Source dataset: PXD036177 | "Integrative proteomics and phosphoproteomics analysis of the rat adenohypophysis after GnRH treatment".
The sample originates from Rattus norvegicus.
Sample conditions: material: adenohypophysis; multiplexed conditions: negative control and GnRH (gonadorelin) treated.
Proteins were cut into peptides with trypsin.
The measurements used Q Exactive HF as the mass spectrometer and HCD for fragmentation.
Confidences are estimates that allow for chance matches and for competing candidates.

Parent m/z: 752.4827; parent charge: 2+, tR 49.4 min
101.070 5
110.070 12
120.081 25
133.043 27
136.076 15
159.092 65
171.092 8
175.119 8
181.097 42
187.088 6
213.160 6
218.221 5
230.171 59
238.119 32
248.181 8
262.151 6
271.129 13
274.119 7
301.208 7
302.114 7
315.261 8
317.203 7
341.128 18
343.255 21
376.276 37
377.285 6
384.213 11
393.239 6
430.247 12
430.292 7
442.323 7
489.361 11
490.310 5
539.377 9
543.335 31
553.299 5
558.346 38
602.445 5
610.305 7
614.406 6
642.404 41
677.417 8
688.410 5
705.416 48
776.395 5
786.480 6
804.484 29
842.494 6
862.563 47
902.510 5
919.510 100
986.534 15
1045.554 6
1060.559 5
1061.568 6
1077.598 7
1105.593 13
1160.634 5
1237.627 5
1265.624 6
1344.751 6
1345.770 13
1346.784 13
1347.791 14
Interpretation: [+229.1629]-AELVPYLLK[+229.1629] [0.99]
Chemical formula: C67[13C]8H124N12[15N]2O17
Precursor mass error: +2.0 ppm
Explained intensity: 26%
Bonds covered: 7 of 8
Protein match: DnaJ heat shock protein family (Hsp40) member C13 (Dnajc13, A0A8I6AFJ7)
Protein's organism: Rattus norvegicus
Precursor neutral mass: 1502.951 Da
Residues whose order the peaks leave open: P5-Y6
Interpreted peaks: immonium Y at 136.076, whole tag at 230.171, b1 at 301.208, y1 at 376.276, b2 at 430.247, y2 at 489.361, b3 at 543.335, y3 at 602.445, a4 at 614.406, b4 at 642.404, y5 at 862.563